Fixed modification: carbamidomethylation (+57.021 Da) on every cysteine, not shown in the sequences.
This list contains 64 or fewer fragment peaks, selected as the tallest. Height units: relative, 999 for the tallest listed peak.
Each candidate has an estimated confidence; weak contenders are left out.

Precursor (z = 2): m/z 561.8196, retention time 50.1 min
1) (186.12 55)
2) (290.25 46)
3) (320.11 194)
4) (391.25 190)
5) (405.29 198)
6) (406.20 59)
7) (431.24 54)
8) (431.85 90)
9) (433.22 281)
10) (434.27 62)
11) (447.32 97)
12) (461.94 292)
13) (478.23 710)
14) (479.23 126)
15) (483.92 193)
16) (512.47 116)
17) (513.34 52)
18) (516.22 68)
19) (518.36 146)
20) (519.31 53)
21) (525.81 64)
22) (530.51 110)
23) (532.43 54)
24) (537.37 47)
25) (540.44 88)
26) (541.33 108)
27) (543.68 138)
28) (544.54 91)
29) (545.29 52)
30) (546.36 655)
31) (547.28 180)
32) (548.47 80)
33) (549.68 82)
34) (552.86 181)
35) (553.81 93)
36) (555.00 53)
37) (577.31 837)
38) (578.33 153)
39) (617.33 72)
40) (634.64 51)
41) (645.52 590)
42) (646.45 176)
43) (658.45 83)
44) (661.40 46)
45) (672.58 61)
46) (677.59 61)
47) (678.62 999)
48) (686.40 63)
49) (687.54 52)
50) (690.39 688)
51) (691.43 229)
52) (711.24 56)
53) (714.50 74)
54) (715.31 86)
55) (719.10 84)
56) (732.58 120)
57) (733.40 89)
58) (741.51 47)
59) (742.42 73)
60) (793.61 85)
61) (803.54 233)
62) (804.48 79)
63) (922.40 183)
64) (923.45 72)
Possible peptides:
1. VGYILVSTDR - very high, 99%
Mass error: +14.7 ppm
Matched intensity: 61%
Cleavages seen: 8 of 9
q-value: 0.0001
Neutral mass: 1121.625 Da
Assignments: y2 = 290.25, b3 = 320.11, y3 = 391.25, a4 = 405.29, b4 = 433.22, b4 iso1 = 434.27, y4 = 478.23, y4 iso1 = 479.23, y8^2 = 483.92, y9^2 = 512.47, a5 = 518.36, b5 = 546.36, b5 iso1 = 547.28, precursor-18^2 = 552.86, y5 = 577.31, y5 iso1 = 578.33, b6 = 645.52, b6 iso1 = 646.45, y6 = 690.39, y6 iso1 = 691.43, b7-18 = 714.50, b7 = 732.58, y7 = 803.54, y7 iso1 = 804.48

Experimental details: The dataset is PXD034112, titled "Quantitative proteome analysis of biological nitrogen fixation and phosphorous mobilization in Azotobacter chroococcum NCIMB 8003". Sample details: organism: Azotobacter chroococcum; strain: NCIMB 8003; material: cells. Digested with trypsin. The measurements used Orbitrap Fusion as the mass spectrometer and CID for fragmentation. The fragment scans are low resolution (about ±0.5 m/z).